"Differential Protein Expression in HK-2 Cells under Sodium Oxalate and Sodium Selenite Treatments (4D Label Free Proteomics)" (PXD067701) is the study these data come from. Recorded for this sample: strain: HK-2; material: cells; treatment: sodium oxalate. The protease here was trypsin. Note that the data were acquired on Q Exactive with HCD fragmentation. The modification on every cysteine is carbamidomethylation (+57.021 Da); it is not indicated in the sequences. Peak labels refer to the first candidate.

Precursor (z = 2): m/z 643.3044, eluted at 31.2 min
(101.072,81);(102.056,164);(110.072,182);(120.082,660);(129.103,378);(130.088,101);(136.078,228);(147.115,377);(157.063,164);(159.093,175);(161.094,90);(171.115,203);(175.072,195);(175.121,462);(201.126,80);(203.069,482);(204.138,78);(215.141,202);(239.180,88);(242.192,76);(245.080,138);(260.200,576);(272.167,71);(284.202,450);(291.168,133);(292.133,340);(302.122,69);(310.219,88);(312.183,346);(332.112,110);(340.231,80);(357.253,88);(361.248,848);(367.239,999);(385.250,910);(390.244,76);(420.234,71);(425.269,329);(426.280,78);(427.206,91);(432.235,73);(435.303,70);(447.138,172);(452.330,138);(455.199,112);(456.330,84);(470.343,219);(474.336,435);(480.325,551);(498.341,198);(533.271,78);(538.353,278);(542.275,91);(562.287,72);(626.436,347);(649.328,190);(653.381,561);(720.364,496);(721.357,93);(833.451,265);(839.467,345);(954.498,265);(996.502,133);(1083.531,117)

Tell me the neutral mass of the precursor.
From (m/z − 1.00728) × 2 we get 1284.594 Da.

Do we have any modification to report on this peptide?
None to report.

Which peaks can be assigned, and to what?
175.121 y1 | 312.183 y2 | 425.269 y3 | 538.353 y4 | 653.381 y5 | 839.467 y6 | 420.234 y6^2+ | 954.498 y7 | 1083.531 y8 | 542.275 y8^2+ | 203.069 b2 | 332.112 b3 | 447.138 b4 | 533.271 y8-H2O^2+ | 175.072 a2 | 102.056 immonium E | 110.072 immonium H | 159.093 immonium W

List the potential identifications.
SDEDWDIIHR, 99%

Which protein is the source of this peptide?
Peroxisomal multifunctional enzyme type 2 (HSD17B4, P51659), residues 112 to 121.

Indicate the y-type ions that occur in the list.
y1, y2, y3, y4, y5, y6, y7 and y8.

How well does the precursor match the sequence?
Error +16.1 ppm vs. calculated m/z 643.2940.

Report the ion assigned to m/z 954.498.
The m/z 954.498 peak is y7, meaning the last 7 residues (DWDIIHR), charge 1+.